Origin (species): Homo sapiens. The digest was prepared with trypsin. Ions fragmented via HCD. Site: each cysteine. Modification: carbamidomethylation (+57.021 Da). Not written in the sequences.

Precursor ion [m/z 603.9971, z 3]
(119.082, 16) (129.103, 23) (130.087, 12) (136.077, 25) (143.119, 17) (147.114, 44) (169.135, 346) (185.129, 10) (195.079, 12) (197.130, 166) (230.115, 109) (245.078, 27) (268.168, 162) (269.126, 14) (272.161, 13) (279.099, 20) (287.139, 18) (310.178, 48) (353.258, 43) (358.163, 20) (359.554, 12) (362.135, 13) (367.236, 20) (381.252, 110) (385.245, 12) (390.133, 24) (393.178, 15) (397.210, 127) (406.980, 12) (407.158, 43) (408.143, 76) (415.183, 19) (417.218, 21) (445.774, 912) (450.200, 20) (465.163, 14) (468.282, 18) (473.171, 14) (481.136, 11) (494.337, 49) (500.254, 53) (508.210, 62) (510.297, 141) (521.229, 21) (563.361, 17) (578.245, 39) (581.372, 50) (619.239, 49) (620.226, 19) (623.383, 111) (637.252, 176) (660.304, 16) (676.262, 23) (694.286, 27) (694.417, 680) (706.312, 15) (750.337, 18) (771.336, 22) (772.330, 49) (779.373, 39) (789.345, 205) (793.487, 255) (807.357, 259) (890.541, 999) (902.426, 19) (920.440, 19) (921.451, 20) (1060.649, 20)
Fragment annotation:
- 147.114: y1+ +K
- 310.178: y2+ +Y
- 397.210: y3+ +S
- 510.297: y4+ +L
- 623.383: y5+ +L
- 694.417: y6+ +A
- 793.487: y7+ +V
- 890.541: y8+ +P
- 445.774: y8++
- 1060.649: y10+ +GI
- 230.115: b2+ +TQ
- 393.178: b3+ +Y
- 508.210: b4+ +D
- 637.252: b5+ +E
- 750.337: b6+ +I
- 807.357: b7+ +G
- 920.440: b8+ +I
- 129.103: y1-H2O+
- 130.087: y1-NH3+
- 619.239: b5-H2O+
- 620.226: b5-NH3+
- 789.345: b7-H2O+
- 902.426: b8-H2O+
- 169.135: internal PV-CO
- 185.129: internal AL
- 197.130: internal PV
- 245.078: internal DE
- 268.168: internal GIP
- 279.099: internal YD
- 358.163: internal DEI
- 367.236: internal GIPV
- 381.252: internal IGIP
- 385.245: internal ALLS
- 390.133: internal YDE-H2O
- 407.158: internal QYD
- 408.143: internal YDE
- 415.183: internal DEIG
- 494.337: internal PVALL
- 521.229: internal YDEI
- 581.372: internal PVALLS
- 136.077: imm(Y)
- 921.451: b8+ M+1
Likeliest peptide: TQYDEIGIPVALLSYK (very high, 99%)
Modified residues: none | Error: +7.4 ppm | Matched intensity: 91% | Source protein: Signal peptide peptidase-like 2B (SPPL2B, Q8TCT7) | Location: 131-146 | Species: Homo sapiens | Measured neutral mass: 1808.969 Da